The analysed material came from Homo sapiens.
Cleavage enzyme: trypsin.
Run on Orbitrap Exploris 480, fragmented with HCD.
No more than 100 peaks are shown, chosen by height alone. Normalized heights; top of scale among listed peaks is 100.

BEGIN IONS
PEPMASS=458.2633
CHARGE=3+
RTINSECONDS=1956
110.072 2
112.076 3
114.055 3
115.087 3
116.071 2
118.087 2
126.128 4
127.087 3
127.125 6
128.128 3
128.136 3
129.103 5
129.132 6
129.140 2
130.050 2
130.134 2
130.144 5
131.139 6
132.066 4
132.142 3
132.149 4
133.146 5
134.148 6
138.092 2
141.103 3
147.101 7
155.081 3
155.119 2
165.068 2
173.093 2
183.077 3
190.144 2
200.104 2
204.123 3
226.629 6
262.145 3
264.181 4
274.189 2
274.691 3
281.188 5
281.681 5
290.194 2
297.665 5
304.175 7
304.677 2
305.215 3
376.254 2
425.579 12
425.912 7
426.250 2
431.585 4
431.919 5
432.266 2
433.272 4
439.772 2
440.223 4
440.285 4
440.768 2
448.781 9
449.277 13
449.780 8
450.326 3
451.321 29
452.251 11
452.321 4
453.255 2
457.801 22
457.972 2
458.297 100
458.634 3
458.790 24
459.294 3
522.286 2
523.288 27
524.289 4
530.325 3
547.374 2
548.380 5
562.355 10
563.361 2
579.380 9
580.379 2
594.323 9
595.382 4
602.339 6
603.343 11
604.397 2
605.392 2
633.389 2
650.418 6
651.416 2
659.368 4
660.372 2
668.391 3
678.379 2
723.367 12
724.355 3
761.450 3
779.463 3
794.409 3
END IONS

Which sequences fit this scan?
(+304.21)-M(+15.99)AAEAQK(+304.21)
Posterior probability: 99%

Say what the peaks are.
y1 = 451.321, y2 = 579.380, y2++ = 290.194, y3 = 650.418, y4 = 779.463, b1 = 452.251, b2 = 523.288, b3 = 594.323, b4 = 723.367, b5 = 794.409, y2-NH3 = 562.355, y2-NH3++ = 281.681, y3-NH3 = 633.389, y4-H2O = 761.450, b2-CH4SO = 459.294, b3-CH4SO = 530.325, b4-CH4SO = 659.368, whole tag = 305.215, reporter ion = 126.128, reporter ion = 127.125, reporter ion = 128.128, reporter ion = 128.136, reporter ion = 129.132, reporter ion = 129.140, reporter ion = 130.134, reporter ion = 130.144, reporter ion = 131.139, reporter ion = 132.142, reporter ion = 132.149, reporter ion = 133.146, reporter ion = 134.148, y1 isotope = 452.321, b1 isotope = 453.255, b2 isotope = 524.289, y2-NH3 isotope = 563.361, y2 isotope = 580.379, y3 isotope = 651.416, b4-CH4SO isotope = 660.372